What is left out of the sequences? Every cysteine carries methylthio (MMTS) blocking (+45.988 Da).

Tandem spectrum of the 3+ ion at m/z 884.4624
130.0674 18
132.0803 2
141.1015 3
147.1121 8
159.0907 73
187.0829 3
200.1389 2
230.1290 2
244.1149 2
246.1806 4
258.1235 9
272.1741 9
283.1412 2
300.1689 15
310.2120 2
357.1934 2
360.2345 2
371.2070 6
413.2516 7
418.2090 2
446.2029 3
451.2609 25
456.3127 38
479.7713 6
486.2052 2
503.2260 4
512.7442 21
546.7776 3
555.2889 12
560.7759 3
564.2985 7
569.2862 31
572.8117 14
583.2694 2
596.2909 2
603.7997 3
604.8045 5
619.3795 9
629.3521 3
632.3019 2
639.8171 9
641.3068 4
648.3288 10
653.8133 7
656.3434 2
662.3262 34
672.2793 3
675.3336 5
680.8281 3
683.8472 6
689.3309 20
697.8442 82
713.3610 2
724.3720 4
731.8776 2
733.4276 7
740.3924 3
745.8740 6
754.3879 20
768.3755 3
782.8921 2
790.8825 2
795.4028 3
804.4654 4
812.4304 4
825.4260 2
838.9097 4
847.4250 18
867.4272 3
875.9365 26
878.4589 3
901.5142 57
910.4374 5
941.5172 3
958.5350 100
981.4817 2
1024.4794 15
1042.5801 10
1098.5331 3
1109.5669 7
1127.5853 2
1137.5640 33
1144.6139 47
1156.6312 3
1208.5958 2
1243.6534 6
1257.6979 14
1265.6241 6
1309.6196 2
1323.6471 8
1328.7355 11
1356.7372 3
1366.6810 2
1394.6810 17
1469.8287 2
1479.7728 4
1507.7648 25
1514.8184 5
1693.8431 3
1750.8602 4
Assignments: y1+ +K = 147.1121, y2+ +V = 246.1806, y5+ +YPL = 619.3795, y6+ +N = 733.4276, y7+ +A = 804.4654, y8+ +P = 901.5142, y8++ = 451.2609, y9+ +G = 958.5350, y9++ = 479.7713, y10+ +W = 1144.6139, y10++ = 572.8117, y11+ +L = 1257.6979, y11++ = 629.3521, y12+ +A = 1328.7355, y13+ +W = 1514.8184, b7+ = 724.3720, b9+ +GE = 910.4374, b10+ +N = 1024.4794, b10++ = 512.7442, b11+ +I = 1137.5640, b11++ = 569.2862, b12+ +W = 1323.6471, b12++ = 662.3262, b13+ +A = 1394.6810, b13++ = 697.8442, b14+ +L = 1507.7648, b14++ = 754.3879, b15+ +W = 1693.8431, b15++ = 847.4250, b16+ +G = 1750.8602, b16++ = 875.9365, b20++ = 1098.5331, y9-NH3+ = 941.5172, y10-NH3+ = 1127.5853, y10-NH3++ = 564.2985, b11-NH3++ = 560.7759, b12-NH3++ = 653.8133, b13-NH3++ = 689.3309, b14-NH3++ = 745.8740, b15-NH3++ = 838.9097, b16-NH3++ = 867.4272, a11+ = 1109.5669, a13+ = 1366.6810, a14+ = 1479.7728, prec-H2O+++ = 878.4589, internal WA-CO = 230.1290, internal WA = 258.1235, internal IW-CO = 272.1741, internal PAN = 283.1412, internal IW = 300.1689, internal PLV = 310.2120, internal LWG = 357.1934, internal IWA = 371.2070, internal PANY = 446.2029, internal PANYPL = 656.3434, imm(W) = 159.0907
Rank 1: NADRPGLGENIWALWGPANYPLVK
Posterior probability: 99%
Modified residues: none
Chemical formula: C123H183N33O33
Calculated mass: 2650.3656 Da
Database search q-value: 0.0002
Measured neutral mass: 2650.365 Da
Peptide ends: one end was not made by the enzyme
Order taken from the database: N1-L7, G8-E9, P21-L22

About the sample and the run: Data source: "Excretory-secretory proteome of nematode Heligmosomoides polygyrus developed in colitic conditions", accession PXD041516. Biological source: Heligmosomoides polygyrus bakeri. Sample conditions: material: excretory-secretory products; time: L4 stage (6 days post infection). Cleaved with trypsin. Measured on LTQ Orbitrap Elite.